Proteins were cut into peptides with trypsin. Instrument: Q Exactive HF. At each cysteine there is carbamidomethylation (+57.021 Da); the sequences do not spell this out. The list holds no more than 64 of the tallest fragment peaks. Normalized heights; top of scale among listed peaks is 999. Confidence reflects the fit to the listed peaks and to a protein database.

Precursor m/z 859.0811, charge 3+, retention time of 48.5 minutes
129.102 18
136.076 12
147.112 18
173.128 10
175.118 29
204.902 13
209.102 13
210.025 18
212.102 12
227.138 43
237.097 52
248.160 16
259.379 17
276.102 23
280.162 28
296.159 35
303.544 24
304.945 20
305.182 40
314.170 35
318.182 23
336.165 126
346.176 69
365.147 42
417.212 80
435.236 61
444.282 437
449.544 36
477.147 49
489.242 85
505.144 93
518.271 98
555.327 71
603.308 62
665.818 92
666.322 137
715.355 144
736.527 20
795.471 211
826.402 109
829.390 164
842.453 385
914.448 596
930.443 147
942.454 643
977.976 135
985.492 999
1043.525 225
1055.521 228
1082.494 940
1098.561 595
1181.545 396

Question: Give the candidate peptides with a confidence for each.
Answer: (ac)-ALSQKEQDIQM(ox)M(ox)LAAQCHLGTK (firm, 99%)

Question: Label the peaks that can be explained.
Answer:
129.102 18 y(1)-H2O
136.076 12 ?
147.112 18 y(1)
173.128 10 ?
175.118 29 ?
204.902 13 ?
209.102 13 ?
210.025 18 ?
212.102 12 ?
227.138 43 b(2)
237.097 52 ?
248.160 16 y(2)
259.379 17 ?
276.102 23 internal QM(ox)
280.162 28 ?
296.159 35 b(3)-H2O
303.544 24 ?
304.945 20 ?
305.182 40 y(3)
314.170 35 b(3)
318.182 23 ?
336.165 126 ?
346.176 69 ?
365.147 42 ?
417.212 80 ?
435.236 61 ?
444.282 437 ?
449.544 36 ?
477.147 49 ?
489.242 85 ?
505.144 93 ?
518.271 98 ?
555.327 71 y(5)
603.308 62 ?
665.818 92 b(11)^2
666.322 137 b(11)^2+i
715.355 144 y(6)
736.527 20 ?
795.471 211 ?
826.402 109 ?
829.390 164 ?
842.453 385 ?
914.448 596 y(8)
930.443 147 ?
942.454 643 b(8)
977.976 135 ?
985.492 999 y(9)
1043.525 225 ?
1055.521 228 ?
1082.494 940 ?
1098.561 595 y(10)
1181.545 396 ?

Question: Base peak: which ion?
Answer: What appears at m/z 985.492 is y(9), namely the last 9 residues (AAQCHLGTK), charge 1+.

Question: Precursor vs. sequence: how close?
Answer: By calculation the m/z is 859.0820, which means an error of -1.0 ppm.

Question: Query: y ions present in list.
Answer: y1, y2, y3, y5, y6, y8, y9 and y10.

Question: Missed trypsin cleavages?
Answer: 1 left uncut: after K5.